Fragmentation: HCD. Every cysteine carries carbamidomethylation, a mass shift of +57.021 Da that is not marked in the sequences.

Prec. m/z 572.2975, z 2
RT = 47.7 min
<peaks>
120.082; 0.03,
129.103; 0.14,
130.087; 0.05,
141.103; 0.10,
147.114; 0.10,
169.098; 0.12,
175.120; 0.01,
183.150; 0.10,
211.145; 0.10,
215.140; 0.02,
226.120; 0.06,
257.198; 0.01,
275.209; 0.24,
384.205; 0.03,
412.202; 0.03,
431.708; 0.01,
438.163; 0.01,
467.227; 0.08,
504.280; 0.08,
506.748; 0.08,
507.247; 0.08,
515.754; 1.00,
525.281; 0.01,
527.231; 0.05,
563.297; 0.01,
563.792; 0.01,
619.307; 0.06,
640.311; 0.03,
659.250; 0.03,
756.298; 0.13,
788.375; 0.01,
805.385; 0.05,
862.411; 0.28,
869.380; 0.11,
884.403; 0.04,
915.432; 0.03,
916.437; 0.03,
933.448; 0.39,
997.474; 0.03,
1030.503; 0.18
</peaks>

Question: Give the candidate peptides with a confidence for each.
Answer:
- IPAGWDNDKK | 0.99

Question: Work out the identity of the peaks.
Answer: {"147.11": "y1", "275.21": "y2", "504.28": "y4", "619.31": "y5", "805.39": "y6", "862.41": "y7", "431.71": "y7^2", "933.45": "y8", "467.23": "y8^2", "1030.50": "y9", "515.75": "y9^2", "211.15": "b2", "525.28": "b5", "640.31": "b6", "869.38": "b8", "997.47": "b9", "129.10": "y1-H2O", "130.09": "y1-NH3", "257.20": "y2-H2O", "915.43": "y8-H2O", "506.75": "y9-H2O^2", "183.15": "a2", "141.10": "int(PA-CO)", "169.10": "int(PA)", "226.12": "int(PAG)", "412.20": "int(PAGW)", "527.23": "int(PAGWD)", "507.25": "y9-H2O^2+i", "916.44": "y8-H2O+i"}

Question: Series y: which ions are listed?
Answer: y1, y2, y4, y5, y6, y7, y8 and y9.

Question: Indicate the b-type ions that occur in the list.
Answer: b2, b5, b6, b8 and b9.

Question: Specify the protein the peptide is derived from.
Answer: Cytoplasmic dynein 1 light intermediate chain 1 (DYNC1LI1, Q9Y6G9), residues 323 to 332.

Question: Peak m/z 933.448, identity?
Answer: At m/z 933.448 the ion is y8, which denotes the last 8 residues (AGWDNDKK), charge 1+.